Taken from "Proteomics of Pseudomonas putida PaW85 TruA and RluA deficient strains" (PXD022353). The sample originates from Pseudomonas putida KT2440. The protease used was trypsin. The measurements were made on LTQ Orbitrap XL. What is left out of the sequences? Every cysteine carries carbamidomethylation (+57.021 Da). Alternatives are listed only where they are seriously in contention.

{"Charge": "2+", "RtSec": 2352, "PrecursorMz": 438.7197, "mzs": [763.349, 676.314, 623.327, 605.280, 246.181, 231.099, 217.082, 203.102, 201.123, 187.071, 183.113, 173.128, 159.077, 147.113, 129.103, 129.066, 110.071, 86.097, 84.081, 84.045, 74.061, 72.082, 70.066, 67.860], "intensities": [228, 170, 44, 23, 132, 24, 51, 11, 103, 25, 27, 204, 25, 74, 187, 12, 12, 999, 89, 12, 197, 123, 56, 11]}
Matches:
1. LSADEDVK (confidence 0.99)
Modifications: none; Calculated mass: 875.4236 Da; Bond coverage: 5 of 7; Protein match: Agglutination protein (tolC, Q88EE6); Observed mass: 875.425 Da; Order not fixed by the main ion series: D4-D6
Matched peaks:
Imm-V: 72.082
Imm-E-H2O: 84.045
Imm-K-NH3: 84.081
Imm-L/I: 86.097
y1-H2O: 129.103
y1: 147.113
internal SA: 159.077
a2: 173.128
b2-H2O: 183.113
internal AD: 187.071
b2: 201.123
y2: 246.181
y5: 605.280
y6: 676.314
y7: 763.349